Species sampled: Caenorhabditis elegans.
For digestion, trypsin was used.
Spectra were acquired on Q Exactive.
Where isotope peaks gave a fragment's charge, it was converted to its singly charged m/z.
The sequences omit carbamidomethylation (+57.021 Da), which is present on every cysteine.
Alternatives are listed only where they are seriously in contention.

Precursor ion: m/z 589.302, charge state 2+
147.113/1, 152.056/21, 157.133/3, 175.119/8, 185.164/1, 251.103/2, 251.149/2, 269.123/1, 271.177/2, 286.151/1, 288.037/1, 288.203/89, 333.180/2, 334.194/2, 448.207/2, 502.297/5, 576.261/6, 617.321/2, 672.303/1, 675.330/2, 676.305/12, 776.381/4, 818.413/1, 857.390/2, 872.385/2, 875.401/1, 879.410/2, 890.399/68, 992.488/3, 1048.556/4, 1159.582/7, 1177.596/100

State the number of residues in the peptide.
9 residues long.

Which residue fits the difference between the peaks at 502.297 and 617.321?
Taking the difference yields 115.024, in agreement with aspartate (D), residue mass 115.027.

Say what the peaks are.
precursor	1177.596
y2	288.203
b7	890.399
b5	676.305
y1	175.119
y4	502.297
y8	1048.556
y2-NH3	271.177
b7-H2O	872.385
y5	617.321
b2	286.151
b2-NH3	269.123

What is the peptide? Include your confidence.
- ERFQDVDIR	99%